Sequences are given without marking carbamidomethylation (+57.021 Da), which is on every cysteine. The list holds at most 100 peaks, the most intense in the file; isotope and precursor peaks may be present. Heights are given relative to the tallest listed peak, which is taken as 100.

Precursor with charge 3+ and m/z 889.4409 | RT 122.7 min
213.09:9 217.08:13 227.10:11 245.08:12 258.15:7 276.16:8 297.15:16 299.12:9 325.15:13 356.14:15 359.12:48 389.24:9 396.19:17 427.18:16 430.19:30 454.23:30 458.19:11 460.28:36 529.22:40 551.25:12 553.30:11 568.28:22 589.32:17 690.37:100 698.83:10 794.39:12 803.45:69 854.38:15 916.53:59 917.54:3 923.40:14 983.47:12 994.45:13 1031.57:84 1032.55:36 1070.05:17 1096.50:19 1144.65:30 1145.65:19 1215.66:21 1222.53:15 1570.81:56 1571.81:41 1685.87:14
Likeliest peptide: DEGGVAPDIQNPEEALDLITEAIEK
P(correct): 0.99
Other possibilities: none
PTMs: none; Formula: C114H184N28O45; Calculated mass: 2665.2970 Da; Mass error: +1.4 ppm; Bonds covered: 16 of 24; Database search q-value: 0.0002; From protein: Enolase (SMACR_00379, A0A8S8ZQ61); Position in protein: 210-234; Measured neutral mass: 2665.301 Da; Cleavage: one end was not made by the enzyme; Order not shown by the fragments: D1-E2, P7-I9, Q10-N11, P12-E14, E24-K25
Matched peaks: {"213.09": "int PD", "217.08": "a2", "227.10": "int PE", "245.08": "b2", "258.15": "y2-H2O", "276.16": "y2", "356.14": "int PEE", "359.12": "b4", "389.24": "y3", "427.18": "int PEEA", "430.19": "a5", "454.23": "int PDIQ", "458.19": "b5", "460.28": "y4", "529.22": "b6", "568.28": "int PDIQN", "589.32": "y5", "690.37": "y6", "803.45": "y7", "854.38": "b9", "916.53": "y8", "917.54": "y8 iso1", "1031.57": "y9", "1096.50": "b11", "1144.65": "y10", "1215.66": "y11", "1570.81": "y14", "1571.81": "y14 iso1"}

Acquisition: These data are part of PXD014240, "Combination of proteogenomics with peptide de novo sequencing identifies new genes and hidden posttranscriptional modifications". The material is from Sordaria macrospora. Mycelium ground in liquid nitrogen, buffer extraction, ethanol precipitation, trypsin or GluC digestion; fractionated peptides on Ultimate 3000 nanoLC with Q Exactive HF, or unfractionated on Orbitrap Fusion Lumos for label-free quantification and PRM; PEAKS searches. Recorded for this sample: strain: R19027 (wild type); genotype: wild type; genome: PRJNA391581; material: mycelium; time: 7 days; medium: BMM liquid medium; method: trypsin digestion, pH 8. Proteolytic enzyme: trypsin.